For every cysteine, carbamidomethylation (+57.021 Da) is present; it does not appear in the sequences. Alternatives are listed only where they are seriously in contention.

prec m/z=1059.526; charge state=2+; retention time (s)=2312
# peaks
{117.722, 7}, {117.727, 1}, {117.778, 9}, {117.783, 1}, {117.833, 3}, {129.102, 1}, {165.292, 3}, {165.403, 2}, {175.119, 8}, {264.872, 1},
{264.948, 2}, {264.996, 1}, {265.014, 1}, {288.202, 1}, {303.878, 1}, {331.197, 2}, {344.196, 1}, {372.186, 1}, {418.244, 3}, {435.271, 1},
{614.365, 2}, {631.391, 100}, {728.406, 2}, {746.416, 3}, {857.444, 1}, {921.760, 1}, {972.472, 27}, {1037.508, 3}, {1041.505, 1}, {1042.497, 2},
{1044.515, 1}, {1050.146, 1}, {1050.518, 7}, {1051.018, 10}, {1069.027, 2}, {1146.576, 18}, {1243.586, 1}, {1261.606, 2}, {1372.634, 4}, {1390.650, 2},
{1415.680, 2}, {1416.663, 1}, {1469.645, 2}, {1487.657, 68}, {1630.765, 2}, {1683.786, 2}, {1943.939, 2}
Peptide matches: {"GTVNVTREDSPSEDPVFLR": 0.99}
Formula: C90H144N26O33 | Monoisotopic mass: 2117.0389 Da | Share of listed intensity explained: 85% | Cleavages seen: 10 of 18 | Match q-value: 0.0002 | Source protein: cGMP-dependent protein kinase 1 (PRKG1, Q13976) | Residues: 264-282 | Observed mass: 2117.037 Da | Residues the ladder does not order: G1-N4, V5-R7, S10-S12, P15-V16
Ions assigned:
631.391: y5+
1487.657: b14+
972.472: b9+
1146.576: y10+
1051.018: prec-NH3++
175.119: y1+
1050.518: prec-H2O++
1372.634: b13+
746.416: y6+
418.244: y3-NH3+
1390.650: y12+
728.406: b7+
1469.645: b14-H2O+
1630.765: y14-NH3+
614.365: y5-NH3+
1261.606: y11+
1683.786: b16+
1943.939: b18+
857.444: b8+
435.271: y3+
1243.586: b12+
1041.505: b10-H2O+
288.202: y2+
344.196: internal PVF
372.186: b4+

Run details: organism=Homo sapiens. The sample: material: right atrium biopsy; clinical group: mitral valve regurgitation; fraction: 11. The proteins were cleaved with trypsin. Recorded with HCD fragmentation (instrument: Q Exactive).